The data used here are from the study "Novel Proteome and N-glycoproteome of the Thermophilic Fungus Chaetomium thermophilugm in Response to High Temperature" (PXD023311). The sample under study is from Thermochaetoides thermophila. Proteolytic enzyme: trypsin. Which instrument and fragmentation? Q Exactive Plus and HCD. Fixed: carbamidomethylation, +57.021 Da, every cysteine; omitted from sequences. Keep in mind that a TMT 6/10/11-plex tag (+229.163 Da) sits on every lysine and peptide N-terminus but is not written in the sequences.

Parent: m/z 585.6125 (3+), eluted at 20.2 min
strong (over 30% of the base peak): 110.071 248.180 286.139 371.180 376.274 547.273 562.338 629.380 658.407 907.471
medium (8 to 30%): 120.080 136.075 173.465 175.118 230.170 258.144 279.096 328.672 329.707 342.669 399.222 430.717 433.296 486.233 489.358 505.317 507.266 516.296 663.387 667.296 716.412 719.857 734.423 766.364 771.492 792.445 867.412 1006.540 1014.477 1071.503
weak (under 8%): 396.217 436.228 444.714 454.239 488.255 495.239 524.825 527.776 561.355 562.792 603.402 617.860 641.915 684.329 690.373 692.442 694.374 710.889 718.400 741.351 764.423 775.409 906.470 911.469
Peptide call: MADHGFTVCAFNR
ID confidence: 0.99
Modifications: only the fixed ones | Chemical formula: C73[13C]4H116N21[15N]O21S2 | Error: -4.2 ppm | Protein: 6-phosphogluconate dehydrogenase, decarboxylating (CTHT_0060270, G0SEZ8) | Precursor neutral mass: 1753.816 Da | Termini: one end was not made by the enzyme | Order taken from the database: M1-D3, F11-N12
Ion assignments:
| m/z | ion |
|---|---|
| 110.07 | imm. H |
| 120.08 | imm. F |
| 175.12 | y1 |
| 230.17 | cleaved tag |
| 342.67 | b4^2 |
| 371.18 | b5^2 |
| 436.23 | y3 |
| 444.71 | b6^2 |
| 486.23 | b7-18^2 |
| 495.24 | b7^2 |
| 507.27 | y4 |
| 547.27 | b3 |
| 667.30 | y5 |
| 684.33 | b4 |
| 741.35 | b5 |
| 766.36 | y6 |
| 867.41 | y7 |
| 1014.48 | y8 |
| 1071.50 | y9 |